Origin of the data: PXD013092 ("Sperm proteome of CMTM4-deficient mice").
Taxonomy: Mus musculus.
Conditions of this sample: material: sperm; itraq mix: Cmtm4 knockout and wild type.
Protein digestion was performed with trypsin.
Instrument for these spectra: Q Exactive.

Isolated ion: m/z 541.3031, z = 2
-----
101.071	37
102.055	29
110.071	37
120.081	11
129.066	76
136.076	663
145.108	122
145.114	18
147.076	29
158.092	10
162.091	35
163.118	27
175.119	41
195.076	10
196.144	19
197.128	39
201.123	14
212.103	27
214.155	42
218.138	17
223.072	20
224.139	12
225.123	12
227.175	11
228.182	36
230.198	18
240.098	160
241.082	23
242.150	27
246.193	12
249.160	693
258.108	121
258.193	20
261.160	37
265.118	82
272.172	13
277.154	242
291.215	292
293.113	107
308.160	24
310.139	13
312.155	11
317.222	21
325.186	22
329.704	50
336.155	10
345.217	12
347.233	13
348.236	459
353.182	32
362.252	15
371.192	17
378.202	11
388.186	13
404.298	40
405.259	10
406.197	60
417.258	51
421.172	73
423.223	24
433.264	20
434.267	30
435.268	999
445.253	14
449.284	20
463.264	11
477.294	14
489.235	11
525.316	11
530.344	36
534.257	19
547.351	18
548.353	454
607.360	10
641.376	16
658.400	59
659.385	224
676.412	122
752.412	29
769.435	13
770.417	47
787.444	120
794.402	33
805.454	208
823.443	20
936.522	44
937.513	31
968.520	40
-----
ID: LYEQLSGK[+144.1021] 99%
Elemental formula: C46[13C]3H80N11[15N]O15; Calculated monoisotopic mass: 1080.5937 Da; Backbone bonds with an ion: 7 of 7; From protein: Phosphatidylethanolamine-binding protein 1 (Pebp1, P70296); Taxon: Mus musculus; Observed mass: 1080.592 Da; Order not fixed by the main ion series: none
Labelled peaks: {"291.215": "y1", "348.236": "y2", "435.268": "y3", "548.353": "y4", "676.412": "y5", "805.454": "y6", "968.520": "y7", "277.154": "b2", "406.197": "b3", "534.257": "b4", "417.258": "y3-H2O", "530.344": "y4-H2O", "658.400": "y5-H2O", "659.385": "y5-NH3", "329.704": "y5-H2O^2", "787.444": "y6-H2O", "388.186": "b3-H2O", "249.160": "a2", "378.202": "a3", "201.123": "internal LS", "214.155": "internal QL-CO", "240.098": "internal EQ-H2O", "242.150": "internal QL", "258.108": "internal EQ", "265.118": "internal YE-CO", "293.113": "internal YE", "353.182": "internal EQL-H2O", "371.192": "internal EQL", "421.172": "internal YEQ", "101.071": "imm. Q", "102.055": "imm. E", "136.076": "imm. Y", "145.108": "tag ion"}